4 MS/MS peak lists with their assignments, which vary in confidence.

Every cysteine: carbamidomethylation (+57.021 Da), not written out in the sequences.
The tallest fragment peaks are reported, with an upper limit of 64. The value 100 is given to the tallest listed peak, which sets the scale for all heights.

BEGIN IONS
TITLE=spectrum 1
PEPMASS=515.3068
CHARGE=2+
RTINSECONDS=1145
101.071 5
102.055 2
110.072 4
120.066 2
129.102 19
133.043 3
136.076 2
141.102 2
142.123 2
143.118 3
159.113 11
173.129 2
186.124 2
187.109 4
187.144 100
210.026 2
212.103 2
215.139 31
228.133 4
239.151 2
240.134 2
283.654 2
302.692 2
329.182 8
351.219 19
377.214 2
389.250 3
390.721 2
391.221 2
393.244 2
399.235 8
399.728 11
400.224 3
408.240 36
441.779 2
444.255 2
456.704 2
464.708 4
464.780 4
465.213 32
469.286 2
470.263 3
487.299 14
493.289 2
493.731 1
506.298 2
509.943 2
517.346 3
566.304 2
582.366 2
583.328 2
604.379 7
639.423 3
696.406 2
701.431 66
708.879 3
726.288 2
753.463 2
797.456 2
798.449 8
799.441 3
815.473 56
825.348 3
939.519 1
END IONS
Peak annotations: 120.066 -> y_1, 389.250 -> y_3, 517.346 -> y_4, 604.379 -> y_5, 302.692 -> y_5^2+, 701.431 -> y_6, 351.219 -> y_6^2+, 815.473 -> y_7, 408.240 -> y_7^2+, 464.780 -> y_8^2+, 215.139 -> b_2, 329.182 -> b_3, 797.456 -> b_7, 399.235 -> b_7^2+, 102.055 -> y_1-H2O, 798.449 -> y_7-NH3, 399.728 -> y_7-NH3^2+, 390.721 -> b_7-NH3^2+, 187.144 -> a_2, 506.298 -> prec-H2O^2+, 212.103 -> int. NP, 228.133 -> int. IN, 469.286 -> int. PSKR, 391.221 -> b_7-NH3^2+ M+1
Ranked matches:
1) TINPSKRIT (almost certain)
Bonds covered: 8 of 8
Peptide ends: one end was not made by the enzyme

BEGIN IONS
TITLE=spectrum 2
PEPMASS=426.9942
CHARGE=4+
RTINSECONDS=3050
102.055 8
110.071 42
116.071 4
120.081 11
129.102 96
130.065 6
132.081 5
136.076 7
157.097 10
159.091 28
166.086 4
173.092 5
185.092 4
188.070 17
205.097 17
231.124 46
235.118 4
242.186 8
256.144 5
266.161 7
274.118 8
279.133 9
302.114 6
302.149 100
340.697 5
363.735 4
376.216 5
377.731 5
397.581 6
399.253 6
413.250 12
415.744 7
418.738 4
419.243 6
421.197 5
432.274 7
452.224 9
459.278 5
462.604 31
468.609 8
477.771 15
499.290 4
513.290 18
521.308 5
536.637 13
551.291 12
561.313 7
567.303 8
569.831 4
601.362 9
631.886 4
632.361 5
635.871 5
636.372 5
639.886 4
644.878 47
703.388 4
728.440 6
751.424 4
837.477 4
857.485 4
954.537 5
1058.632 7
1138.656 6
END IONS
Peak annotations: 205.097 -> y_1, 302.149 -> y_2, 567.303 -> y_4, 340.697 -> y_5^2+, 751.424 -> y_6, 376.216 -> y_6^2+, 536.637 -> y_14^3+, 185.092 -> b_2, 157.097 -> b_3^2+, 377.731 -> b_7^2+, 413.250 -> b_8^2+, 954.537 -> b_9, 477.771 -> b_9^2+, 513.290 -> b_10^2+, 1138.656 -> b_11, 569.831 -> b_11^2+, 468.609 -> b_13^3+, 421.197 -> y_3-H2O, 561.313 -> b_11-NH3^2+, 173.092 -> int. TA, 235.118 -> int. HP, 242.186 -> int. LK, 266.161 -> int. KH, 102.055 -> imm. E, 110.071 -> imm. H, 159.091 -> imm. W
Ranked matches:
1) PSKRITAAEALKHPW (more likely than not)
2) PAKRITASEALKHPW (less likely)
The fragments do not clearly separate these candidates.

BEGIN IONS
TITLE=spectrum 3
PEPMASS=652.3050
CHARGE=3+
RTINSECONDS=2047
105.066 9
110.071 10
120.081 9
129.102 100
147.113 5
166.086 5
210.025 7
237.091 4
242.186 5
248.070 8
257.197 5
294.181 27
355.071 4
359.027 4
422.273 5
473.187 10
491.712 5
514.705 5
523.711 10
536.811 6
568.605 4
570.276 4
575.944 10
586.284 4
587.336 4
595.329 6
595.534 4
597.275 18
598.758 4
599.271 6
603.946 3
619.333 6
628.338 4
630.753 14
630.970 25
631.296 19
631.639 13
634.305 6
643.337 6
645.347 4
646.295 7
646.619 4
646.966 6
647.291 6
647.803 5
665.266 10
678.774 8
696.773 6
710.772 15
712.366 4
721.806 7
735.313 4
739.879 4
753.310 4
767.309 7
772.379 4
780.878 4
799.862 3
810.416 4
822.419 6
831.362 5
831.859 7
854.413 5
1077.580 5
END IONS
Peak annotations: 166.086 -> y_1, 294.181 -> y_2, 422.273 -> y_3, 810.416 -> y_6, 712.366 -> y_11^2+, 854.413 -> y_13^2+, 248.070 -> b_2, 473.187 -> b_7^2+, 523.711 -> b_8^2+, 630.753 -> b_10^2+, 710.772 -> b_11^2+, 767.309 -> b_12^2+, 831.362 -> b_13^2+, 772.379 -> y_12-NH3^2+, 822.419 -> y_13-CH4SO^2+, 514.705 -> b_8-H2O^2+, 630.970 -> prec-CH4SO^3+, 646.295 -> prec-H2O^3+, 646.619 -> prec-NH3^3+, 110.071 -> imm. H, 120.081 -> imm. F, 831.859 -> b_13^2+ M+1
Ranked matches:
1) SCM[+15.9949]HRQETVDCLKKF (almost certain)
Bonds covered: 10 of 14
Peptide ends: one end was not made by the enzyme

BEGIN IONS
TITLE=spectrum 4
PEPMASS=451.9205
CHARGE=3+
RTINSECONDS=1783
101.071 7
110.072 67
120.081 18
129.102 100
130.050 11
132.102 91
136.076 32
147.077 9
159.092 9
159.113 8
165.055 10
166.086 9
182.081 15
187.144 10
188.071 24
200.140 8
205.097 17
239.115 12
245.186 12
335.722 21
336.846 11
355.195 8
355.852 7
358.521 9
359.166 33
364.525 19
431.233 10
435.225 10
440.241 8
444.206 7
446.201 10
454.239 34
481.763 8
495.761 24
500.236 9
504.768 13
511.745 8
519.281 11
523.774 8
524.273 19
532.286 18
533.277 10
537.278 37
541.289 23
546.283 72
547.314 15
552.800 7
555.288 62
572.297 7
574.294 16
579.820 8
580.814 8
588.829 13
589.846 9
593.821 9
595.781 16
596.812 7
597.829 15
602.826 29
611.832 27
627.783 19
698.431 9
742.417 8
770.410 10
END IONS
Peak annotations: 132.102 -> y_1, 245.186 -> y_2, 359.166 -> b_3, 446.201 -> b_4, 574.294 -> b_5, 770.410 -> b_7, 454.239 -> b_8^2+, 504.768 -> b_9^2+, 555.288 -> b_10^2+, 611.832 -> b_11^2+, 495.761 -> b_9-H2O^2+, 546.283 -> b_10-H2O^2+, 602.826 -> b_11-H2O^2+, 742.417 -> a_7, 239.115 -> int. HT, 110.072 -> imm. H
Ranked matches:
1) SRN[+0.9840]SKPVHTTIL (almost certain)
Bonds covered: 8 of 11

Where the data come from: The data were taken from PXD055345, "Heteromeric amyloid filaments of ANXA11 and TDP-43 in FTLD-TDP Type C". This one is from Homo sapiens. Experimental condition: material: prefrontal cortex, sarkosyl-insoluble filament extract; clinical group: FTLD-TDP type C; extract: sarkosyl-insoluble, chymotrypsin digest; fraction: 4. enzyme=chymotrypsin. Instrument: Q Exactive Plus; fragmentation: HCD.